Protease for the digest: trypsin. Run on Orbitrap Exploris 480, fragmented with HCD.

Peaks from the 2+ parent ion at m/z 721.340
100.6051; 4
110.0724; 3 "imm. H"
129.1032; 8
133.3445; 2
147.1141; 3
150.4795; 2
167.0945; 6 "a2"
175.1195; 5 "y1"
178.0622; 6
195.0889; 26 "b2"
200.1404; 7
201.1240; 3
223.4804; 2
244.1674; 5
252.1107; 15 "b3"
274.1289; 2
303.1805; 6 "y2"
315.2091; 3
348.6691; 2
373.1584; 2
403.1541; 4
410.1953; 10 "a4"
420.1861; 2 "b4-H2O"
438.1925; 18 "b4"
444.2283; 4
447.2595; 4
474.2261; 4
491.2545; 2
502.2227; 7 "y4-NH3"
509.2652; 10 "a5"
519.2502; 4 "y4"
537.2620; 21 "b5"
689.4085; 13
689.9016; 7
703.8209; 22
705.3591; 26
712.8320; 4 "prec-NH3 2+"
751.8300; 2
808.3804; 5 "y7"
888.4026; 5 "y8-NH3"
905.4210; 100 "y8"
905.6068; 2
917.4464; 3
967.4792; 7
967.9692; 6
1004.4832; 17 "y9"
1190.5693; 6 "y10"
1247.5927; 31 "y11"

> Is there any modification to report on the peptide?
Negative.

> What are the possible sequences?
GHGWVPGMTSEQR
ID confidence: 99%
Alternatives: none close

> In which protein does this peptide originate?
Lytic murein transglycosylase (C3Y92_17250, A0A4P6HQA3, Solidesulfovibrio carbinolicus), residues 288 to 300.

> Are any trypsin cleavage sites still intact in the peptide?
It has none.